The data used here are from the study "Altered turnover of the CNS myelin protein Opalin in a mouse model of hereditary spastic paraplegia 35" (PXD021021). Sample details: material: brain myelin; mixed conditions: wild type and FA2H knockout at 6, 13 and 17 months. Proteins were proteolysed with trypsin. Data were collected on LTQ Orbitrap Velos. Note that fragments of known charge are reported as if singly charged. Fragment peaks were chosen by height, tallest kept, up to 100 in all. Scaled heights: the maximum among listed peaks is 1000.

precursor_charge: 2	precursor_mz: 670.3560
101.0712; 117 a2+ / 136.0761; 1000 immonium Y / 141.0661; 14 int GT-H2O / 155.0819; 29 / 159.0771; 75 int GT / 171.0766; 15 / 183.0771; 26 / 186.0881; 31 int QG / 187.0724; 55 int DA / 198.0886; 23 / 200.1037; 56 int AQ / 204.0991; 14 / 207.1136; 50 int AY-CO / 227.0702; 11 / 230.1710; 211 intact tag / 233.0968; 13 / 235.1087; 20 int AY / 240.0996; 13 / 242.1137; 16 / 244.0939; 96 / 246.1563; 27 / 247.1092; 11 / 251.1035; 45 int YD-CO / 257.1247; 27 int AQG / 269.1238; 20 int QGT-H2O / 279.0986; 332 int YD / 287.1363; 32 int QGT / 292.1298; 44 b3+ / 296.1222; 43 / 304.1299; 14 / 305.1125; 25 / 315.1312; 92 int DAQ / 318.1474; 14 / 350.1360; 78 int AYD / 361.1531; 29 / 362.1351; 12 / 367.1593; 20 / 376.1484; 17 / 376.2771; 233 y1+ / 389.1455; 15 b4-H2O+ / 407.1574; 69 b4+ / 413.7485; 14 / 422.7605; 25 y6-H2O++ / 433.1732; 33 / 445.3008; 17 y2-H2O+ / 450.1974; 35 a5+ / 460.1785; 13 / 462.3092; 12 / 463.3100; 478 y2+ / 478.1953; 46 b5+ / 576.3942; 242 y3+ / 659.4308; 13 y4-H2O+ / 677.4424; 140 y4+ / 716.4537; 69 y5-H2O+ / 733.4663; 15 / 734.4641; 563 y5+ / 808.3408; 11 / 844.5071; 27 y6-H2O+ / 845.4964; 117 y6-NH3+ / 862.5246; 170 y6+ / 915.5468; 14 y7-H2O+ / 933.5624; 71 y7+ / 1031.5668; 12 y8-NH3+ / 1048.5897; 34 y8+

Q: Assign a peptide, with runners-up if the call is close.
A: {"GAYDAQGTLSK[TMT6plex]": "very strong, 99%"}

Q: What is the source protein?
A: Isoform 4 of Myelin basic protein (Mbp, P04370-4), residues 167 to 177; the same sequence is also encoded elsewhere (other genes: 1).

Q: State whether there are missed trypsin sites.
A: No missed sites.

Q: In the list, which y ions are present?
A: y1, y2, y3, y4, y5, y6, y7 and y8.

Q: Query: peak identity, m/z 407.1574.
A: The identity of the m/z 407.1574 peak is b4+: the first 4 residues (GAYD), charge 1+.